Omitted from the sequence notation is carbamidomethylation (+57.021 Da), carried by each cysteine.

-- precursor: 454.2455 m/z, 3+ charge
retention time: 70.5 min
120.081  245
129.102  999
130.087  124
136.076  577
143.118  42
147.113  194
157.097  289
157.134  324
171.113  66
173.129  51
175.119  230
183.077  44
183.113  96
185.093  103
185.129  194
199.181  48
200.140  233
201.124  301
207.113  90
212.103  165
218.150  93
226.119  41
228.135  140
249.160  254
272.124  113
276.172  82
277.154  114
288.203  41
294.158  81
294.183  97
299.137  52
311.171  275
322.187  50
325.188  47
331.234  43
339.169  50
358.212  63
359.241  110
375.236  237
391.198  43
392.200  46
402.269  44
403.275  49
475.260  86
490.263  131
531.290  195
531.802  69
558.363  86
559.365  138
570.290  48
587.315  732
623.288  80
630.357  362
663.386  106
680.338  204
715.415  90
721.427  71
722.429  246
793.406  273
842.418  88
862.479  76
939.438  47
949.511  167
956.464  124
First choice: SPNISFKPDSLR
Confidence: 99%
Theoretical neutral mass: 1359.7147 Da | Mass error: +0.0 ppm | Cleavages seen: 10 of 11 | Protein match: Tektin (DPMN_082894, A0A9D3Y8C2) | Order not shown by the fragments: S1-P2
Ion assignments:
120.08 → immonium F
157.10 → a(2)
175.12 → y(1)
185.09 → b(2)
288.20 → y(2)
294.16 → y(5)++
299.14 → b(3)
325.19 → int PNI
358.21 → y(6)++
375.24 → y(3)
475.26 → y(8)++
490.26 → y(4)
531.80 → y(9)++
570.29 → y(5)-NH3
587.32 → y(5)
715.42 → y(6)
862.48 → y(7)
949.51 → y(8)
Looks chimeric with: LAYGVALAK (2+, m/z 453.28): y(1) 147.11, b(2) 185.13, y(2) 218.15, y(3) 331.23, y(4) 402.27, y(6) 558.36, y(7) 721.43

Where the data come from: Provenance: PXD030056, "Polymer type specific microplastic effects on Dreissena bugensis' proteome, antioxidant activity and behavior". Taxon: Dreissena rostriformis bugensis. Recorded for this sample: material: digestive gland. Proteins were cut into peptides with trypsin. Spectra from Q Exactive HF-X.